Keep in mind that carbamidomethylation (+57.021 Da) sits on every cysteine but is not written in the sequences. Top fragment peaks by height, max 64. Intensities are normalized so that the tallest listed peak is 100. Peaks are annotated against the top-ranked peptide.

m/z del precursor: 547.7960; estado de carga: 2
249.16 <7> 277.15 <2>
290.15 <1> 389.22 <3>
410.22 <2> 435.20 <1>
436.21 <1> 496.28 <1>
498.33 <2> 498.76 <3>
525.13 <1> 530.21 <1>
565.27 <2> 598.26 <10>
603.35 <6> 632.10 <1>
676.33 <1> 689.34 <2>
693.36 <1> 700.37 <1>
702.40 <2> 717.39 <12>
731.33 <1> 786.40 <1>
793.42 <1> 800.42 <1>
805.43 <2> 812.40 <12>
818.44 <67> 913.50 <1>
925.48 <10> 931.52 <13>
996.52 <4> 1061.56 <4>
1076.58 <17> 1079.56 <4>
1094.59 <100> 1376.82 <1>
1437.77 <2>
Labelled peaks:
249.16 → a2
277.15 → b2
290.15 → y2
389.22 → y3
603.35 → y4
700.37 → y5-NH3
717.39 → y5
800.42 → y6-H2O
818.44 → y6
913.50 → y7-H2O
931.52 → y7
1094.59 → precursor
Peptide call: YLTNK[hydroxyisobutyryl]VDR (confidence 90%)
Formula: C48H79N13O16 | Intensity explained: 71% | Cleavages seen: 6 of 7 | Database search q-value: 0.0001 | Organism: Mus musculus

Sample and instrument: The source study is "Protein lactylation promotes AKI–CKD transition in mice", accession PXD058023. Organism: Mus musculus. Conditions of this sample: material: kidney. Cleaved with trypsin. For these measurements the instrument was timsTOF Pro. Multiply charged fragments may be listed at their singly charged m/z, since the data were charge-deconvoluted.